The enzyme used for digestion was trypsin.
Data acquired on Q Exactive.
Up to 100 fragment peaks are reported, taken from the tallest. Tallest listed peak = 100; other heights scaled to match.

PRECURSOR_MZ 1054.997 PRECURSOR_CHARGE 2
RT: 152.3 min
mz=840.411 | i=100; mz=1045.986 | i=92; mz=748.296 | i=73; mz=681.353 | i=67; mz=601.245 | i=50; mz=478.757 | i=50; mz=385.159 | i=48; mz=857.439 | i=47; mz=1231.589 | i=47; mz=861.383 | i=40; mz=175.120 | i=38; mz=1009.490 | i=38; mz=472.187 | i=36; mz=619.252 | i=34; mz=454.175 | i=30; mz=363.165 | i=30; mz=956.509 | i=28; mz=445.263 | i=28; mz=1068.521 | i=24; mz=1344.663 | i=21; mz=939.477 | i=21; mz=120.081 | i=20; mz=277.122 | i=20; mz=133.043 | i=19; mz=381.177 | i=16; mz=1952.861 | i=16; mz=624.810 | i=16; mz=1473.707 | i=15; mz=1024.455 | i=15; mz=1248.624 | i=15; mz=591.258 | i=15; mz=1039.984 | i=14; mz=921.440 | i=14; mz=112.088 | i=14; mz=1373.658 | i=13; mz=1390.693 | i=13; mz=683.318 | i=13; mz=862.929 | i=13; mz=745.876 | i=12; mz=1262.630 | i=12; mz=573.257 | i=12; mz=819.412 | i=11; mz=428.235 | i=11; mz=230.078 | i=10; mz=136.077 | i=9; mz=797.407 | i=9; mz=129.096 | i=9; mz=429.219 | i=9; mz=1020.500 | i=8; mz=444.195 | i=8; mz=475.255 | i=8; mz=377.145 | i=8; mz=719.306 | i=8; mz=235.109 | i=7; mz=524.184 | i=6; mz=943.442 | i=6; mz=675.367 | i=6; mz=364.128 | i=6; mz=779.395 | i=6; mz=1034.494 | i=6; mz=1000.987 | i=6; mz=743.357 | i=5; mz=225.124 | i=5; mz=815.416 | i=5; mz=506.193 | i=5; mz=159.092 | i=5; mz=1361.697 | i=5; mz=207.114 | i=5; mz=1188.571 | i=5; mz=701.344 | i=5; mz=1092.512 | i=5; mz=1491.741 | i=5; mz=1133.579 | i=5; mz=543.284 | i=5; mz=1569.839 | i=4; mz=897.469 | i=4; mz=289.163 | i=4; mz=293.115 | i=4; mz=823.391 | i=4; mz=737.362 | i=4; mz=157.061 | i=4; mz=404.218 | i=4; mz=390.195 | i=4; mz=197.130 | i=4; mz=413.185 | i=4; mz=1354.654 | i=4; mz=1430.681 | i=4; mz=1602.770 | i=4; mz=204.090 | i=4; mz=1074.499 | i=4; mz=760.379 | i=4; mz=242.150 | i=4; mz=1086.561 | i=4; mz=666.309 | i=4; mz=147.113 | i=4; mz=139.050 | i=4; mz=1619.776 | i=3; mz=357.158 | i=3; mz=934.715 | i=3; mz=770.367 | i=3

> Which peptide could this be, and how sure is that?
1. [Gln->pyro-Glu]-QLC[Carbamidomethyl]SFEIYEVPWENRR (confidence 99%)

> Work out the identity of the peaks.
y6-NH3 (840.411) | parent-H2O²⁺ (1045.986) | b6 (748.296) | y10²⁺ (681.353) | b5-H2O (601.245) | b3 (385.159) | y6 (857.439) | y9-NH3 (1231.589) | b7 (861.383) | y1 (175.120) | b4 (472.187) | b5 (619.252) | b4-H2O (454.175) | y7 (956.509) | y3 (445.263) | y8-NH3 (1068.521) | y10-NH3 (1344.663) | y7-NH3 (939.477) | imm F (120.081) | imm C(cam) (133.043) | y9²⁺ (624.810) | y11-NH3 (1473.707) | b8 (1024.455) | y9 (1248.624) | a5 (591.258) | imm R-NH3 (112.088) | y13²⁺ (862.929) | y11²⁺ (745.876) | y12²⁺ (819.412) | y3-NH3 (428.235) | imm Y (136.077) | a4 (444.195) | internal SF (235.109) | internal C[Carbamidomethyl]SFE (524.184) | y5-NH3 (743.357) | b2 (225.124) | imm W (159.092) | y10 (1361.697) | b2-H2O (207.114) | y8²⁺ (543.284) | internal YE (293.115) | y11-NH3²⁺ (737.362) | a2 (197.130) | internal PWE (413.185) | y5 (760.379) | a3 (357.158)

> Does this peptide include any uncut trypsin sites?
1 altogether: after R15.